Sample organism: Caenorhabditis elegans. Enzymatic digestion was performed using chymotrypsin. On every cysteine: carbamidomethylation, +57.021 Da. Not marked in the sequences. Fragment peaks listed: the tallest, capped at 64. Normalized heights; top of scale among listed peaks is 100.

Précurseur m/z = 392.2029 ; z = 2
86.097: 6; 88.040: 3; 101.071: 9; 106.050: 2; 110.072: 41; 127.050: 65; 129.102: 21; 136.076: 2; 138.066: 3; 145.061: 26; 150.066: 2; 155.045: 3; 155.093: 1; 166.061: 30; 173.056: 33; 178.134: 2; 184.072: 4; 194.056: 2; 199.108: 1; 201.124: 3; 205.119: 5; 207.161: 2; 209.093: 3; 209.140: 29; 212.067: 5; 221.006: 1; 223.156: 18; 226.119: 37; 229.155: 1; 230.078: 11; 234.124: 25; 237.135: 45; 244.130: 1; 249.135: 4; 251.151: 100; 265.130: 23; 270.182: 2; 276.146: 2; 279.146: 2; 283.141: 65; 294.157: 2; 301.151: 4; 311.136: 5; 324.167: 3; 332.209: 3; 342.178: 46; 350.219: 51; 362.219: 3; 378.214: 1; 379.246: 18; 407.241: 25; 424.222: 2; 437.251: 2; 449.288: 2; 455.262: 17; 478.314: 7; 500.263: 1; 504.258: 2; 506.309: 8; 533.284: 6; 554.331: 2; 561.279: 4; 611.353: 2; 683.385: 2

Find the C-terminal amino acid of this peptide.
Serine, S.

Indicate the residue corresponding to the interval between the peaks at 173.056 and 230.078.
Between the peaks lies a gap of 57.022, matching glycine (G), for which the residue mass is 57.021.

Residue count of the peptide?
8 residues in total.

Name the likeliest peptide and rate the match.
GDGVIHVS - high

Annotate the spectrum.
  350.219 int(VIH)
  342.178 y3
  110.072 imm. H
  173.056 b2
  145.061 a2
  407.241 int(GVIH)
  455.262 y4
  230.078 b3
  86.097 imm. L/I
  212.067 b3-H2O
  311.136 b4-H2O
  205.119 y2
  561.279 b6-H2O
  324.167 y3-H2O
  88.040 y1-H2O
  155.045 b2-H2O
  611.353 y6
  554.331 y5
  106.050 y1
  437.251 y4-H2O
  424.222 b5-H2O
  270.182 int(GVI)
  449.288 int(VIHV)

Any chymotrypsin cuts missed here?
No, none.

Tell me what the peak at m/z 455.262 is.
The identity of the m/z 455.262 peak is y4: the last 4 residues (IHVS), charge 1+.

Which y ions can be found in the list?
y1, y2, y3, y4, y5 and y6.

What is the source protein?
Acetyl-CoA hydrolase (acer-1, Q18599), residues 195 to 202.